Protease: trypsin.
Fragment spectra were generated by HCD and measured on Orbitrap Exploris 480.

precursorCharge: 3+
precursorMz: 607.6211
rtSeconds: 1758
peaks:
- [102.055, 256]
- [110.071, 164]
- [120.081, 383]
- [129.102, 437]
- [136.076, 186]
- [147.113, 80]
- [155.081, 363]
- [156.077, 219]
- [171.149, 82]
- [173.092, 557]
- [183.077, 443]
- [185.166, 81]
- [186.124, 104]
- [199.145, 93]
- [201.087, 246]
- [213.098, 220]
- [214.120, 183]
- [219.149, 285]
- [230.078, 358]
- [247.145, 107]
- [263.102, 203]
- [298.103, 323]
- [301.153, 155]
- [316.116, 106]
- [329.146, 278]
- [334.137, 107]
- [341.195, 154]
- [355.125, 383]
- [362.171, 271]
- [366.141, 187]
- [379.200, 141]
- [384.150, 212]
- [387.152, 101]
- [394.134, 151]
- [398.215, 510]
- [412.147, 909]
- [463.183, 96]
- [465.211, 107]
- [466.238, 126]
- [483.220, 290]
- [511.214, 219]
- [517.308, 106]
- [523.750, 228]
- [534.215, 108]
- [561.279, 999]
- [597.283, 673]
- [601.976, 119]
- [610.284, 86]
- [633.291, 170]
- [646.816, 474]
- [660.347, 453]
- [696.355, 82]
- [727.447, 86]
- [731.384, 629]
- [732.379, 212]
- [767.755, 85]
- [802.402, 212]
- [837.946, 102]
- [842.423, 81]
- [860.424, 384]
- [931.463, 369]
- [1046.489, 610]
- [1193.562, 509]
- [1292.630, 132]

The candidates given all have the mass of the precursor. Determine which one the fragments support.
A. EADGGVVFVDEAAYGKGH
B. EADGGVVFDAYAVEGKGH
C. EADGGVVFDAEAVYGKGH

Option C: EADGGVVFDAEAVYGKGH. Counting the matched b and y ions gives 14 for A, 16 for B and 19 for C.

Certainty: near certain, 99%
Assignments: 156.077 (y(1)), 213.098 (y(2)), 341.195 (y(3)), 398.215 (y(4)), 561.279 (y(5)), 660.347 (y(6)), 731.384 (y(7)), 860.424 (y(8)), 931.463 (y(9)), 466.238 (y(9) 2+), 1046.489 (y(10)), 523.750 (y(10) 2+), 1193.562 (y(11)), 597.283 (y(11) 2+), 1292.630 (y(12)), 646.816 (y(12) 2+), 696.355 (y(13) 2+), 201.087 (b(2)), 316.116 (b(3)), 842.423 (y(8)-H2O), 183.077 (b(2)-H2O), 298.103 (b(3)-H2O), 355.125 (b(4)-H2O), 412.147 (b(5)-H2O), 511.214 (b(6)-H2O), 610.284 (b(7)-H2O), 102.055 (a(1)), 173.092 (a(2)), 171.149 (int. VV-CO), 186.124 (int. GK), 199.145 (int. VV), 214.120 (int. GGV), 219.149 (int. VF-CO), 230.078 (int. DGG), 247.145 (int. VF), 263.102 (int. FD), 329.146 (int. DGGV), 334.137 (int. FDA), 362.171 (int. VFD), 387.152 (int. DAEA), 463.183 (int. FDAE), 110.071 (H immonium), 120.081 (F immonium), 136.076 (Y immonium)